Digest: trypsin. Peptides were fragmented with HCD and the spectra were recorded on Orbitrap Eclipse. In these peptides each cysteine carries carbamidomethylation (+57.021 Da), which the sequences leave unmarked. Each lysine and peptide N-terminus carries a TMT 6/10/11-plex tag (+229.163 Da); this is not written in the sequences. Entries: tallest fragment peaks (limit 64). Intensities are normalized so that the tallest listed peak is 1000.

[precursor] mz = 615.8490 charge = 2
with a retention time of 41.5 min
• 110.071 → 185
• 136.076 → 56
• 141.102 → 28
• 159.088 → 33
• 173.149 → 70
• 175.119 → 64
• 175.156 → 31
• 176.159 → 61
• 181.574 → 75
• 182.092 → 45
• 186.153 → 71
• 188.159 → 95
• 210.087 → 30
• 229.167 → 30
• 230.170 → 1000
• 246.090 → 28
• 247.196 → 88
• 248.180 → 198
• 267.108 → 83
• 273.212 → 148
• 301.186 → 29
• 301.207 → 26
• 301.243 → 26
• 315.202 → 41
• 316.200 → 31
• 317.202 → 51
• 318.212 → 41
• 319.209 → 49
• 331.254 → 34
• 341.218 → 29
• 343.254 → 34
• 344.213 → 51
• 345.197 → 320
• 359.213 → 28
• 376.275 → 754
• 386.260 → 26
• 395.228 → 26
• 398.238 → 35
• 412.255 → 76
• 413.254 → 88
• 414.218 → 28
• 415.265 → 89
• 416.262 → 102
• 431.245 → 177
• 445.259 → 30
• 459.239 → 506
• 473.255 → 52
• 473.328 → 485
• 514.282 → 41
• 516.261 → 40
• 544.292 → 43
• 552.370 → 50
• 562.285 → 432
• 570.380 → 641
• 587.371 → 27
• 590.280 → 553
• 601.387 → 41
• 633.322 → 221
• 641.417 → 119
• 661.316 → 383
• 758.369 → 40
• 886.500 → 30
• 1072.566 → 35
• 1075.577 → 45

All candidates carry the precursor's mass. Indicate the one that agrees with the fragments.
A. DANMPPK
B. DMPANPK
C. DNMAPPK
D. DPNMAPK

C

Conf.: 99%
Identified fragments: 230.170: tag ion, 246.090: NM internal, 317.202: a1, 345.197: b1, 376.275: y1, 431.245: a2, 459.239: b2, 473.328: y2, 552.370: y3-H2O, 562.285: a3, 570.380: y3, 590.280: b3, 633.322: a4, 641.417: y4, 661.316: b4, 758.369: b5, 886.500: y6